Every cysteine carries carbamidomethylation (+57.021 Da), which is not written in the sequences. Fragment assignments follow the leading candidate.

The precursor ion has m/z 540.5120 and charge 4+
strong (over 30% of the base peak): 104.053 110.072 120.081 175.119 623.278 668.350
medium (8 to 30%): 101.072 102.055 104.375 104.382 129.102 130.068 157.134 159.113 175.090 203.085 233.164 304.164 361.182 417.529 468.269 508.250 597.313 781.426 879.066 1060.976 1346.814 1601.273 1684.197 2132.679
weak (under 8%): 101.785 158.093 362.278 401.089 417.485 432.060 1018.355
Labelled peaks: [(175.119, "y1"), (468.269, "y4"), (597.313, "y5"), (668.350, "y6"), (781.426, "y7"), (203.085, "b2"), (158.093, "y1-17"), (175.090, "a2"), (101.072, "Q immonium"), (102.055, "E immonium"), (104.053, "M immonium"), (110.072, "H immonium"), (120.081, "F immonium")]
Best match: MASVAFHNMNQFLAEGHVR, 90%
Formula: C94H143N29O26S2 | Monoisotopic mass: 2158.0200 Da | Precursor mass error: -0.5 ppm | Share of listed intensity explained: 55% | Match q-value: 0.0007 | Protein: ADP-L-glycero-D-manno-heptose-6-epimerase (hldD, Q7WGU9) | Residues: 179-197 | Protein's organism: Bordetella bronchiseptica | Residues whose order the peaks leave open: M1-A2, S3-F12, G16-V18

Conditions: Taxon: Bordetella bronchiseptica. Conditions of this sample: material: cells; medium: Stainer-Scholte medium. Digestion enzyme: trypsin. Mass spectrometer: Q Exactive.